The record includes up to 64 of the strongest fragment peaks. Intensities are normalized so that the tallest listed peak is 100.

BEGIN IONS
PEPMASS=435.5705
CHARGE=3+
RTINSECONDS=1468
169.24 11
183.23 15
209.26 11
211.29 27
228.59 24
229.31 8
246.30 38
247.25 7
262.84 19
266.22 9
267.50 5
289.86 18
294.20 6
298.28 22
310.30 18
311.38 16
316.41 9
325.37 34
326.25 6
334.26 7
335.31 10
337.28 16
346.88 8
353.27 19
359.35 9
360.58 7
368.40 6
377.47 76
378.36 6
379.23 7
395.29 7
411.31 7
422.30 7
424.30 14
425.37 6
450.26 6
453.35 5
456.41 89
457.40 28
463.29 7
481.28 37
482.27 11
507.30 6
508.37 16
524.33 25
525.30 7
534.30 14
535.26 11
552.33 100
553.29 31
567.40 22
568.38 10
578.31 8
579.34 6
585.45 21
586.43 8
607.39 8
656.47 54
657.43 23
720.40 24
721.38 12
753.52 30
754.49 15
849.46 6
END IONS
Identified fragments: 246.30 = y2 | 359.35 = y3 | 456.41 = y4 | 585.45 = y5 | 656.47 = y6 | 753.52 = y7 | 377.47 = y7 2+ | 353.27 = b3 | 424.30 = b4 | 481.28 = b5 | 552.33 = b6 | 325.37 = b7 2+ | 720.40 = b8 | 849.46 = b9 | 567.40 = y5-H2O | 368.40 = y7-H2O 2+ | 335.31 = b3-H2O | 463.29 = b5-H2O | 534.30 = b6-H2O | 316.41 = b7-H2O 2+ | 457.40 = y4 13C | 482.27 = b5 13C | 553.29 = b6 13C | 586.43 = y5 13C | 657.43 = y6 13C | 721.38 = b8 13C | 754.49 = y7 13C
Rank 1: SQHAGAPAEPIVK, 0.99
Modified residues: none
Elemental formula: C57H93N17O18
Monoisotopic mass: 1303.6884 Da
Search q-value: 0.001
Cleavage: one end was not made by the enzyme

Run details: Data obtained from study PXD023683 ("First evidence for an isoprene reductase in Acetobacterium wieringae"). For digestion, trypsin was used. Run on Orbitrap Fusion Lumos, fragmented with HCD. Expect fragment mass errors of up to 0.5 m/z.